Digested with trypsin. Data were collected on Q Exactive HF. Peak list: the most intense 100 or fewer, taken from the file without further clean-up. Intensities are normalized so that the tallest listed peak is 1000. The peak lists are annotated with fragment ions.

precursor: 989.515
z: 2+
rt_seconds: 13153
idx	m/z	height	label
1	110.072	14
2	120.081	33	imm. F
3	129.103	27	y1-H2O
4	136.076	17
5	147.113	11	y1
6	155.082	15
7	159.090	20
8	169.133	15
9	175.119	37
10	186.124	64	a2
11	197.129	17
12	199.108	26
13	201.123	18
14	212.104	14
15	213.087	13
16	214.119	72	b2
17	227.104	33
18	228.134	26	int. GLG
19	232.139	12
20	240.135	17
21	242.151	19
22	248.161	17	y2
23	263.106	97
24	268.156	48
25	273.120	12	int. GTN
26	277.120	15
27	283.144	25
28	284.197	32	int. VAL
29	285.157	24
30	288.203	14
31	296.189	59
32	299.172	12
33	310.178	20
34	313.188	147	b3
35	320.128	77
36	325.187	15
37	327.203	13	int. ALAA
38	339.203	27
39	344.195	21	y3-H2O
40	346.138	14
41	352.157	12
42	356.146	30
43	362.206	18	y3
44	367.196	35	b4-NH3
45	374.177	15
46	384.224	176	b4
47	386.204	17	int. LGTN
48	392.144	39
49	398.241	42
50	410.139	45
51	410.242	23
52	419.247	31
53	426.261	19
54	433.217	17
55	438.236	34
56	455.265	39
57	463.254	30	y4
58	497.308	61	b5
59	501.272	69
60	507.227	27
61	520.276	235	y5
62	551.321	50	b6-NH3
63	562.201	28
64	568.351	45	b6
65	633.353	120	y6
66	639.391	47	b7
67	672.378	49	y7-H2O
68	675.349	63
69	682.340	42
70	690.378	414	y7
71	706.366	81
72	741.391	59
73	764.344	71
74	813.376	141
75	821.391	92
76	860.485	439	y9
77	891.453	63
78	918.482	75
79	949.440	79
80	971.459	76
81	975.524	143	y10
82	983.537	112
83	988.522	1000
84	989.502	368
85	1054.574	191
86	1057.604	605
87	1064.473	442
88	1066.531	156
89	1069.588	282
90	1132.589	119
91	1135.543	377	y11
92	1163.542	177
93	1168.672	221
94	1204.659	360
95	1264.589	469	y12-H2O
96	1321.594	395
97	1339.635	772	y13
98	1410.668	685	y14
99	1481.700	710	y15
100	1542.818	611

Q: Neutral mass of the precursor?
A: Computed: 1977.015 Da. Method: (m/z − 1.00728) × 2.

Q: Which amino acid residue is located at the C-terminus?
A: The residue is lysine (K).

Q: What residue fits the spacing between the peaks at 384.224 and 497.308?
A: The gap is 113.084, which matches leucine or isoleucine (L/I), residue mass 113.084.

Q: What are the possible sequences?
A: NVVALAAGFC(cam)DGLGLGTNTK, probability 90%

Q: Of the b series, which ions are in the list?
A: b2, b3, b4, b5, b6 and b7.

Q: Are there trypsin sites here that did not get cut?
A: Zero.

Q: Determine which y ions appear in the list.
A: y1, y2, y3, y4, y5, y6, y7, y9, y10, y11, y13, y14 and y15.

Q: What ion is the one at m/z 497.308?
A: Assignment for m/z 497.308: b5, i.e. the first 5 residues (NVVAL), charge 1+.